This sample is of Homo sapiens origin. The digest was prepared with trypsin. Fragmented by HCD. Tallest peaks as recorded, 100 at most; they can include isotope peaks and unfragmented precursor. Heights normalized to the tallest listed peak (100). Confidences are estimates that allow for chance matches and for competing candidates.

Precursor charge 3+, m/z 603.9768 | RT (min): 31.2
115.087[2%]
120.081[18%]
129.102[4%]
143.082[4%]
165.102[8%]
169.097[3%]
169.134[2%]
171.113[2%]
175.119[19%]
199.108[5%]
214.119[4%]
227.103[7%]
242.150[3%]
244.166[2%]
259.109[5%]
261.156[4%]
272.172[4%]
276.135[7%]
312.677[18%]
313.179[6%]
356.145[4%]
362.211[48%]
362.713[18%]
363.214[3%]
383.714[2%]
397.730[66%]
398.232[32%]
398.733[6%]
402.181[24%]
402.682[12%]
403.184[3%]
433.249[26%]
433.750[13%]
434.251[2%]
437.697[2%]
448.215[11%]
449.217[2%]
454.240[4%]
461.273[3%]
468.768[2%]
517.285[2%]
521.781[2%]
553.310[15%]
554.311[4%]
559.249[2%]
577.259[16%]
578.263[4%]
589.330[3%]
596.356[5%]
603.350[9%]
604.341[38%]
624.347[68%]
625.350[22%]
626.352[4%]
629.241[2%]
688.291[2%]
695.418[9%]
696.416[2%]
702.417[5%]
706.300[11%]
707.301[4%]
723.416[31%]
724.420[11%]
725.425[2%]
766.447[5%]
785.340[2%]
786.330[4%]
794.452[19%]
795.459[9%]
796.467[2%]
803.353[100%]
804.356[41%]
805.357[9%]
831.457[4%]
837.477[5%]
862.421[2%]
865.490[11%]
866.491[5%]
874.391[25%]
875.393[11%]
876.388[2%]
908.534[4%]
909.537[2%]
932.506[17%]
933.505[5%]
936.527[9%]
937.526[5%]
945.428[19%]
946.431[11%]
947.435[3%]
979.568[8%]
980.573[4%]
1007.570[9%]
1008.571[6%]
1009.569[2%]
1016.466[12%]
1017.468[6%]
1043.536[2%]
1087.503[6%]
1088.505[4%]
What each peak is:
m/z 175.119: y_1 +R
m/z 448.215: y_4 +SAD
m/z 577.259: y_5 +E
m/z 706.300: y_6 +E
m/z 803.353: y_7 +P
m/z 402.181: y_7^2
m/z 874.391: y_8 +A
m/z 437.697: y_8^2
m/z 945.428: y_9 +A
m/z 1016.466: y_10 +A
m/z 1087.503: y_11 +A
m/z 454.240: b_4
m/z 553.310: b_5 +V
m/z 624.347: b_6 +A
m/z 312.677: b_6^2
m/z 723.416: b_7 +V
m/z 362.211: b_7^2
m/z 794.452: b_8 +A
m/z 397.730: b_8^2
m/z 865.490: b_9 +A
m/z 433.249: b_9^2
m/z 936.527: b_10 +A
m/z 468.768: b_10^2
m/z 1007.570: b_11 +A
m/z 559.249: y_5-18
m/z 688.291: y_6-18
m/z 785.340: y_7-18
m/z 786.330: y_7-17
m/z 596.356: a_6
m/z 695.418: a_7
m/z 908.534: a_10
m/z 979.568: a_11
m/z 115.087: internal-AA-28
m/z 143.082: internal-AA
m/z 169.097: internal-PA
m/z 171.113: internal-AV
m/z 199.108: internal-EP-28
m/z 214.119: internal-AAA
m/z 227.103: internal-EP
m/z 242.150: internal-AVA
m/z 356.145: internal-PEE
m/z 629.241: internal-PEESAD
m/z 313.179: b_6^2+i
m/z 362.713: b_7^2+i
m/z 363.214: b_7^2+2i
m/z 398.232: b_8^2+i
m/z 398.733: b_8^2+2i
m/z 402.682: y_7^2+i
m/z 403.184: y_7^2+2i
m/z 433.750: b_9^2+i
m/z 434.251: b_9^2+2i
m/z 449.217: y_4+i
m/z 554.311: b_5+i
m/z 578.263: y_5+i
m/z 625.350: b_6+i
m/z 626.352: b_6+2i
m/z 696.416: a_7+i
m/z 707.301: y_6+i
m/z 724.420: b_7+i
m/z 725.425: b_7+2i
m/z 795.459: b_8+i
m/z 796.467: b_8+2i
m/z 804.356: y_7+i
m/z 805.357: y_7+2i
m/z 866.491: b_9+i
m/z 875.393: y_8+i
m/z 909.537: a_10+i
m/z 937.526: b_10+i
m/z 946.431: y_9+i
m/z 947.435: y_9+2i
m/z 980.573: a_11+i
m/z 1008.571: b_11+i
m/z 1009.569: b_11+2i
m/z 1017.468: y_10+i
m/z 1088.505: y_11+i
First choice: REPAVAVAAAAPEESADR [confident, 99%]
Mods: none | Formula: C75H124N24O28 | Error: +3.8 ppm | Explained intensity: 85% | Backbone bonds with an ion: 12 of 17 | Taxon: Homo sapiens | Measured neutral mass: 1808.909 Da | Residues the ladder does not order: R1-A4, S15-D17